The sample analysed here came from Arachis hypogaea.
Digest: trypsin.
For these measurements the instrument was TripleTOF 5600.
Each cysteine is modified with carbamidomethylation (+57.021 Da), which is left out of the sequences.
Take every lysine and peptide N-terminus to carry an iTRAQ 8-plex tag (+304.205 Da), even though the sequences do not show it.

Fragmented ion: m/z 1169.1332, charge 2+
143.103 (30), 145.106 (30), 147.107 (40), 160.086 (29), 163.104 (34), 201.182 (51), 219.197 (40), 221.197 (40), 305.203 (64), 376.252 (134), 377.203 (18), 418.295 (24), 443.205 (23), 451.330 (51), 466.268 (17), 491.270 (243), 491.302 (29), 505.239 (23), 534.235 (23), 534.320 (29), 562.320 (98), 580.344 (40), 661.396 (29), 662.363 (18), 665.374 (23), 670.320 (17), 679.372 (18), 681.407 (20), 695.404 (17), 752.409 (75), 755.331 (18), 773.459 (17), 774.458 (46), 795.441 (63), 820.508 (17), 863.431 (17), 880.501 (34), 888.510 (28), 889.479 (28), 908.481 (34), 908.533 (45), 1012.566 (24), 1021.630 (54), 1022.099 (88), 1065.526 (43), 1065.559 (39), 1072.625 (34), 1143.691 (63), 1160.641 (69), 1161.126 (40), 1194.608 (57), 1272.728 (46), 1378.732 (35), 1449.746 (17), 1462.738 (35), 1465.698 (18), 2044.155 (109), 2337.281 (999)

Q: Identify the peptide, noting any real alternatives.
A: AN(deam)AVLNALAEGQQGDEK
Posterior probability: 99%

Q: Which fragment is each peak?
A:
m/z 752.409: y4
m/z 1065.559: y7
m/z 1194.608: y8
m/z 1378.732: y10
m/z 1449.746: y11
m/z 376.252: b1
m/z 491.270: b2
m/z 562.320: b3
m/z 774.458: b5
m/z 888.510: b6
m/z 1072.625: b8
m/z 1272.728: b10
m/z 863.431: y5-NH3
m/z 534.320: a3